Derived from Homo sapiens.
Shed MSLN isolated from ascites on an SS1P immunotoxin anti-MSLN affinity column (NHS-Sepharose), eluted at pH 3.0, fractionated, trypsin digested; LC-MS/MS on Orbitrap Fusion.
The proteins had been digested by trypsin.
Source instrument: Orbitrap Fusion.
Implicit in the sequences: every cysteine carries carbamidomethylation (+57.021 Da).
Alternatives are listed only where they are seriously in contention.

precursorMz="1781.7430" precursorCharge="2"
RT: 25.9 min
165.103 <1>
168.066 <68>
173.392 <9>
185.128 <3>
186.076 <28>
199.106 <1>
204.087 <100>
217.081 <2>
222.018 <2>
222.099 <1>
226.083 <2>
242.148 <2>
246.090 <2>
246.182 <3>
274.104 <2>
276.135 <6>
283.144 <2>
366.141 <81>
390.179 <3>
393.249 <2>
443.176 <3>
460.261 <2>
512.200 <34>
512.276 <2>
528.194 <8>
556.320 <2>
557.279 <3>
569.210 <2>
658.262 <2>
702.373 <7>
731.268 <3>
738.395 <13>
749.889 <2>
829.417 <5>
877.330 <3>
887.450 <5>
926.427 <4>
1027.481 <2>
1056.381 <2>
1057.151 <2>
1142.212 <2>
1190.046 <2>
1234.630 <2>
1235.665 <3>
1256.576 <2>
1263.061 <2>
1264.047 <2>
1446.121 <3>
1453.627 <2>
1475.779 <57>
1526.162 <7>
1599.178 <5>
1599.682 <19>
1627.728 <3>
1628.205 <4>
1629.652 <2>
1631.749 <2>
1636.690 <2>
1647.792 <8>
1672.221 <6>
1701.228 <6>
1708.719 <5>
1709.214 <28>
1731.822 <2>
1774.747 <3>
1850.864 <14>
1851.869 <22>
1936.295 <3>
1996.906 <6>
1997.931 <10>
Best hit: LAFQNMNGSEYFVK, glycosylated (about 1915 Da of glycan, composition uncertain)
Certainty: very likely, 90%
Peak annotations:
mz,ion
168.066,HexNAc-2H2O oxonium
185.128,b2
186.076,HexNAc-H2O oxonium
204.087,HexNAc oxonium
217.081,internal-SE
246.090,internal-NM
246.182,y2
274.104,internal-GSE
276.135,internal-FQ
366.141,HexHexNAc oxonium
390.179,internal-FQN
393.249,y3
460.261,b4
512.200,HexHexNAcFuc oxonium
528.194,Hex2HexNAc oxonium
556.320,y4
557.279,b5-NH3
829.417,y7
926.427,y8-NH3
1027.481,Y2++
1647.792,Y0
1850.864,Y1
1851.869,Y1 iso1
1996.906,Y1+Fuc